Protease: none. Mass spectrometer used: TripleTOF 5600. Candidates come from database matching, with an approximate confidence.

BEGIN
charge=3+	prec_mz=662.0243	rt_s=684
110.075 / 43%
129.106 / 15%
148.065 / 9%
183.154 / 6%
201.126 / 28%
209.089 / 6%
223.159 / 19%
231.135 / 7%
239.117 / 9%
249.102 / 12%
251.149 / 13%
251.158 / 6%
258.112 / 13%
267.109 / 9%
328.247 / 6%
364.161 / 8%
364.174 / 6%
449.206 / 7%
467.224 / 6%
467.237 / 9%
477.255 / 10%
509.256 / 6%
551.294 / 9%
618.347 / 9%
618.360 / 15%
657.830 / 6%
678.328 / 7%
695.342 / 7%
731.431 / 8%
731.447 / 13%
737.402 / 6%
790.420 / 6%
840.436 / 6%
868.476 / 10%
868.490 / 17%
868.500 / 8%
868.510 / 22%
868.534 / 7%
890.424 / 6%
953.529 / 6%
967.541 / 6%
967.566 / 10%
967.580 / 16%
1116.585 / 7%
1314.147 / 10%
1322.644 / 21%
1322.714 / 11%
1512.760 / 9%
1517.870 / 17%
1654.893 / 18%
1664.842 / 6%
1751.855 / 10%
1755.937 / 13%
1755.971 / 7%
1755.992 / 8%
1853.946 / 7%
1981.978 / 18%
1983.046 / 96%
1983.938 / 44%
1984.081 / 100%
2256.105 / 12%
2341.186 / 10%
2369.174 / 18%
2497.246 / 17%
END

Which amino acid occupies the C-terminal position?
Leucine or isoleucine, written L/I.

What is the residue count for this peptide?
The peptide is 17 residues long.

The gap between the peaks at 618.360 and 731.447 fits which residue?
gap=113.087; residue=leucine or isoleucine (L/I); residue mass=113.084

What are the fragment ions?
a2 at 201.126 | b4-H2O at 449.206 | b4 at 467.224 | b9^2 at 509.256 | y5 at 618.360 | b6 at 695.342 | y6 at 731.447 | y7 at 868.500 | y8 at 967.566 | b10 at 1116.585 | y13 at 1517.870 | y14 at 1654.893 | y15 at 1755.971 | precursor at 1984.081

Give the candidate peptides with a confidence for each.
{"DITHLDGHKVHISRDKI": "90%"}